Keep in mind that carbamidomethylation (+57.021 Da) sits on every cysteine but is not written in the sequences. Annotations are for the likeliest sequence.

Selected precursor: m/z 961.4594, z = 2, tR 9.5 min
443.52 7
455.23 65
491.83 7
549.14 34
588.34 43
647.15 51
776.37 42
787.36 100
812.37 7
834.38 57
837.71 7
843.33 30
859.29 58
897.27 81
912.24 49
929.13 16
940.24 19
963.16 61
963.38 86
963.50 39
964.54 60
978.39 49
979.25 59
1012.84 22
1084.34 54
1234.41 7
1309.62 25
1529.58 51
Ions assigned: 455.23 b5+ | 588.34 y6+ | 776.37 b8+ | 787.36 b16++
Plausible peptides:
1. RGPSGPHSPACMVPAATTK	possible
Neutral mass: 1920.904 Da

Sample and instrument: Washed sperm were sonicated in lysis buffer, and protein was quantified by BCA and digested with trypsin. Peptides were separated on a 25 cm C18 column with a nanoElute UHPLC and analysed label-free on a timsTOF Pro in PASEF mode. Sample details: organism: Macaca fascicularis; material: sperm. Protease used: trypsin. The peptides were measured on timsTOF Pro.